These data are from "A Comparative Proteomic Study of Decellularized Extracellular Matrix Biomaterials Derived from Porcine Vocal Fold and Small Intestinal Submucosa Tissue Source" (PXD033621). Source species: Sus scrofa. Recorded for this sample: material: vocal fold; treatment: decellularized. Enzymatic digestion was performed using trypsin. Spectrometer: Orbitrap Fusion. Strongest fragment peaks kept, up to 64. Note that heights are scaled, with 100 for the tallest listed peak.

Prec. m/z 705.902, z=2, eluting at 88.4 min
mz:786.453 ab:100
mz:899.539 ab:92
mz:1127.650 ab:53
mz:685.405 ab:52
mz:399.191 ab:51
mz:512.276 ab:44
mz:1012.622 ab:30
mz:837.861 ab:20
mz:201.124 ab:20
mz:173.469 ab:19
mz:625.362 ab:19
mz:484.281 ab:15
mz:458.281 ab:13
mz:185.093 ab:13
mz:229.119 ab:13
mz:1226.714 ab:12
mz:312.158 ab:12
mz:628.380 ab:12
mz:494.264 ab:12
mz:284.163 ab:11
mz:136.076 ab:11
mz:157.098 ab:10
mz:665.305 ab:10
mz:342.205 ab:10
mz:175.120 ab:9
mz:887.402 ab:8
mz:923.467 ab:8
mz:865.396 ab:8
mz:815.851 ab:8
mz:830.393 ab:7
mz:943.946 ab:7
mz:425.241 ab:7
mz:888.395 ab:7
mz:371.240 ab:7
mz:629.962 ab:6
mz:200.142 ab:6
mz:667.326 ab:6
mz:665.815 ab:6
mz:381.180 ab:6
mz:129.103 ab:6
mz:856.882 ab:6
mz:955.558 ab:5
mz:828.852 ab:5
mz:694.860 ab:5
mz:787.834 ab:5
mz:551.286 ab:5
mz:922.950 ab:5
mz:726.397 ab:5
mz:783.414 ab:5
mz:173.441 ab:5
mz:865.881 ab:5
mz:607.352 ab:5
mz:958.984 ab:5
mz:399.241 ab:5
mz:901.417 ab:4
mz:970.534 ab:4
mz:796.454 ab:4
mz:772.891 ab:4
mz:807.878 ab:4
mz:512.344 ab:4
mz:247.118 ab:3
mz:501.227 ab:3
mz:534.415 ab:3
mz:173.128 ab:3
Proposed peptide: SPVDIITGGISPVR
Posterior probability: 99%
Could also be: none in contention
Modified residues: none | Share of listed intensity explained: 71% | Bond coverage: 9 of 13 | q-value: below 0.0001 | Measured neutral mass: 1409.789 Da | Residues whose order the peaks leave open: S1-P2, G9-S11, P12-V13
Peak annotations: 786.453 is y8+, 899.539 is y9+, 1127.650 is y11+, 685.405 is y7+, 399.191 is b4+, 512.276 is b5+, 1012.622 is y10+, 201.124 is internal IS, 625.362 is b6+, 484.281 is a5+, 185.093 is b2+, 229.119 is internal DI, 1226.714 is y12+, 312.158 is internal PVD, 628.380 is y6+, 494.264 is b5-H2O+, 284.163 is b3+, 157.098 is a2+, 342.205 is internal DII, 175.120 is y1+, 425.241 is internal PVDI, 371.240 is y3+, 381.180 is b4-H2O+, 607.352 is b6-H2O+, 173.128 is internal IS-CO